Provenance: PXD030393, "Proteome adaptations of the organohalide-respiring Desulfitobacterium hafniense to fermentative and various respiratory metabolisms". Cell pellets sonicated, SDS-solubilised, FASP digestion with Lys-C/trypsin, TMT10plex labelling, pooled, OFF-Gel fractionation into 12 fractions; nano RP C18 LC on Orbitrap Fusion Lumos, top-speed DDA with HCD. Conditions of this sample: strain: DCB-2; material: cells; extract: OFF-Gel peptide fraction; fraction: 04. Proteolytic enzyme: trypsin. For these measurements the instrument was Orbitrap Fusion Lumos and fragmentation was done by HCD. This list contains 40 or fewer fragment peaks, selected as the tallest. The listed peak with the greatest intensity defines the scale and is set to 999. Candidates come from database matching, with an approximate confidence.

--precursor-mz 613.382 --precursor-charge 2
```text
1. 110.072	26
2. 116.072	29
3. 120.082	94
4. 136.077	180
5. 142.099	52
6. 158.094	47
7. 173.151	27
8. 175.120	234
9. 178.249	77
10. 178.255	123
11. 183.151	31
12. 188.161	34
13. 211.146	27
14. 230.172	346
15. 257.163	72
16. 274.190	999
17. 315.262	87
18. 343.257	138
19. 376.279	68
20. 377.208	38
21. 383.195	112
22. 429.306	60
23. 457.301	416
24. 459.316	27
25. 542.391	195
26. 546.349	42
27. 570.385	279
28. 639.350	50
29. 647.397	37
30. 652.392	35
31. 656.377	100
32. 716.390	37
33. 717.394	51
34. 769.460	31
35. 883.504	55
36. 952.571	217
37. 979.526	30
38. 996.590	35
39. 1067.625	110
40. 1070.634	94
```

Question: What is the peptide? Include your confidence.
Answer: [+229.1629]-LNIPLGDVR [99%]

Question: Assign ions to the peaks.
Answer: y(1)-NH3 at 158.094, y(1) at 175.120, internal IP-CO at 183.151, internal IP at 211.146, whole tag at 230.172, y(2)-NH3 at 257.163, y(2) at 274.190, a(1) at 315.262, b(1) at 343.257, internal PLGD at 383.195, a(2) at 429.306, b(2) at 457.301, a(3) at 542.391, b(3) at 570.385, y(6)-NH3 at 639.350, y(6) at 656.377, y(7) at 769.460, y(8) at 883.504, b(7) at 952.571

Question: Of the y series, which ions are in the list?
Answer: y1, y2, y6, y7 and y8.